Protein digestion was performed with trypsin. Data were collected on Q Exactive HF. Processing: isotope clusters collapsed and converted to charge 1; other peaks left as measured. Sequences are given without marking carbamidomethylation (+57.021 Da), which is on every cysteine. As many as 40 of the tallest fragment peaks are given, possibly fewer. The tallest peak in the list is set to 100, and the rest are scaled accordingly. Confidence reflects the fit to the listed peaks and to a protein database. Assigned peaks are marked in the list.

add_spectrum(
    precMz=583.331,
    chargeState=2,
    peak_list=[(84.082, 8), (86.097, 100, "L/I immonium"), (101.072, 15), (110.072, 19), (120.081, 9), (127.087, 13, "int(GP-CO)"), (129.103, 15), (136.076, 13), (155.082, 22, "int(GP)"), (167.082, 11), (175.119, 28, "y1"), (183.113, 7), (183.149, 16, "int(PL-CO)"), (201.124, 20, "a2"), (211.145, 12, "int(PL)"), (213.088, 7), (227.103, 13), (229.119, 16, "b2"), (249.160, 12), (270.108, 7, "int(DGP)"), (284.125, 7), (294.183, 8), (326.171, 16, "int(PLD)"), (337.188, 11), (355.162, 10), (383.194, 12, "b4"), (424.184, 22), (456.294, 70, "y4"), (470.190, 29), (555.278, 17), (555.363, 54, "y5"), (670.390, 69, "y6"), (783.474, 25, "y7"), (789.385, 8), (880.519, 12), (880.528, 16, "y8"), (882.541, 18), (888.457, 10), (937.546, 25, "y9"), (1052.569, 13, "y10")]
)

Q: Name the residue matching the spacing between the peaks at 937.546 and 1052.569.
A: Gap 115.023: aspartate (D), residue mass 115.027.

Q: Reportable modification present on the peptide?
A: No modifications to list.

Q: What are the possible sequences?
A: LDGPLDVPALR, almost certain

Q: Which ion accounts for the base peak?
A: That's L/I immonium at m/z 86.097, in other words the immonium ion of leucine or isoleucine.